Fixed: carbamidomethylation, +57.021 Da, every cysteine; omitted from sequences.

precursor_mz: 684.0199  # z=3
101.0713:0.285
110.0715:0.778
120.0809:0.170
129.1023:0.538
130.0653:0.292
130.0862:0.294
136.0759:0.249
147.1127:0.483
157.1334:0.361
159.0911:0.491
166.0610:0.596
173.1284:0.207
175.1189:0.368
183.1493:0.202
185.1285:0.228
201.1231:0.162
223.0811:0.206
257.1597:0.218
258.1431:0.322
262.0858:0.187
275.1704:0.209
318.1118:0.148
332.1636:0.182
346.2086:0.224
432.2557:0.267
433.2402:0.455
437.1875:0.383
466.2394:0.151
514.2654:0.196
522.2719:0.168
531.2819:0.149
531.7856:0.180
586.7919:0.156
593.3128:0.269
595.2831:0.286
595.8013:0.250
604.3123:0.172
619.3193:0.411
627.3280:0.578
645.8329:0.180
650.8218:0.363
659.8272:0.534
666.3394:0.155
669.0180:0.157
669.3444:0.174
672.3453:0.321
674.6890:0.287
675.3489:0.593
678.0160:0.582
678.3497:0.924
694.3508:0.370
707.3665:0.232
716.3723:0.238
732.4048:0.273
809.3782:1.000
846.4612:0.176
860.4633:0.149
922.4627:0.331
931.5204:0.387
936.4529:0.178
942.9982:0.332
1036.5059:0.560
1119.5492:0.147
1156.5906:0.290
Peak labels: 147.1127 -> y1 +K, 275.1704 -> y2 +Q, 346.2086 -> y3 +A, 433.2402 -> y4 +S, 619.3193 -> y5 +W, 732.4048 -> y6 +L, 860.4633 -> y7 +Q, 942.9982 -> y17^2, 166.0610 -> b1 +[+27.9949]-H, 223.0811 -> b2 +G, 593.3128 -> b5 +TLR, 846.4612 -> b8 +PGV, 531.2819 -> b10^2 +TN, 595.8013 -> b11^2 +E, 659.8272 -> b12^2 +Q, 716.3723 -> b13^2 +L, 129.1023 -> y1-H2O, 130.0862 -> y1-NH3, 257.1597 -> y2-H2O, 258.1431 -> y2-NH3, 522.2719 -> b10-H2O^2, 586.7919 -> b11-H2O^2, 650.8218 -> b12-H2O^2, 707.3665 -> b13-H2O^2, 678.0160 -> precursor-H2O^3, 678.3497 -> precursor-NH3^3, 173.1284 -> int. VT-CO, 201.1231 -> int. VT, 101.0713 -> imm(Q), 110.0715 -> imm(H), 159.0911 -> imm(W), 531.7856 -> b10^2 isotope
Likeliest peptide: [+27.9949]-HGTLRPGVTNEQLWSAQK
Conf.: medium
Alternative assignments: -
Precursor neutral mass: 2049.038 Da

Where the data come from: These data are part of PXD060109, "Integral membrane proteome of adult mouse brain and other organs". This sample is of Mus musculus origin. Conditions of this sample: genotype: wild type; material: forebrain; extract: integral membrane fraction (carbonate-extracted); time: adult. Proteolytic enzyme: trypsin.